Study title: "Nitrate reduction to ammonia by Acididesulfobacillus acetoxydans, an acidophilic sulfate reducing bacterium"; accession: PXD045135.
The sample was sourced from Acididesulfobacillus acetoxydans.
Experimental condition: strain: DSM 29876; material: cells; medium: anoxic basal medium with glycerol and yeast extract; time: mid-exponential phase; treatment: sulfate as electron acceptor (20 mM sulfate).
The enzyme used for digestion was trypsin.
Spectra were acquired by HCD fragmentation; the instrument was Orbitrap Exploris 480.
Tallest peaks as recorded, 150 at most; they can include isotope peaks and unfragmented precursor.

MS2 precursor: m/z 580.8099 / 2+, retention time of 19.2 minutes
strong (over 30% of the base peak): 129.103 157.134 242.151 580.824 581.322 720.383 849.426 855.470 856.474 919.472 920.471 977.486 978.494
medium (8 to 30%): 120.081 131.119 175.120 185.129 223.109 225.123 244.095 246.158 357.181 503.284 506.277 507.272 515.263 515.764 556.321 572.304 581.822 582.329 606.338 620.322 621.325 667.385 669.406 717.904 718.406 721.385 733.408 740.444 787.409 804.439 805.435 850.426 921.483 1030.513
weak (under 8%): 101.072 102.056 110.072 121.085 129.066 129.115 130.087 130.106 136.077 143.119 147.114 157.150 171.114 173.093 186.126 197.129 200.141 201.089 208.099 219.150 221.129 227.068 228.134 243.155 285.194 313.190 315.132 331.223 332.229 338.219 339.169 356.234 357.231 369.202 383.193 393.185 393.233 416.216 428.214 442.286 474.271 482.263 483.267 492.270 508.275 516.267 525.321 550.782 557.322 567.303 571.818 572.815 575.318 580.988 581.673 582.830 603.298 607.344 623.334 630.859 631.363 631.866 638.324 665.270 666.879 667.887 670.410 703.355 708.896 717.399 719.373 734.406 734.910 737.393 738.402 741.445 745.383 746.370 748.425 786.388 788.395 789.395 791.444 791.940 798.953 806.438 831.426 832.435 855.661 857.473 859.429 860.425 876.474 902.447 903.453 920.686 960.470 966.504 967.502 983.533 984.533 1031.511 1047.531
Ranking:
  IQDALNLM[+15.9949]AR 99%
Cleavages seen: 8 of 9
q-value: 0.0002
What each peak is: imm. Q at 101.072; imm. R at 129.115; y1 at 175.120; b2-NH3 at 225.123; b2 at 242.151; b2 M+1 at 243.155; y2 at 246.158; internal QDA at 315.132; b3-H2O at 339.169; b3 at 357.181; b4 at 428.214; y4 at 506.277; y9-H2O^2 at 515.263; y9-H2O^2 M+1 at 515.764; y9-H2O^2 M+2 at 516.267; y5-CH4SO at 556.321; y5-CH4SO M+1 at 557.322; precursor-NH3^2 at 572.304; y5-NH3 at 603.298; y5 at 620.322; y5 M+1 at 621.325; b6-NH3 at 638.324; y6-CH4SO at 669.406; y6-CH4SO M+1 at 670.410; y6 at 733.408; y6 M+1 at 734.406; y7-CH4SO at 740.444; y7-CH4SO M+1 at 741.445; y7 at 804.439; y7 M+1 at 805.435; y7 M+2 at 806.438; y8-CH4SO at 855.470; y8-CH4SO M+1 at 856.474; y8-CH4SO M+2 at 857.473; y8-NH3 at 902.447; y8 at 919.472; y8 M+1 at 920.471; y9-CH4SO at 983.533; y9-CH4SO M+1 at 984.533; y9-NH3 at 1030.513; y9-NH3 M+1 at 1031.511; y9 at 1047.531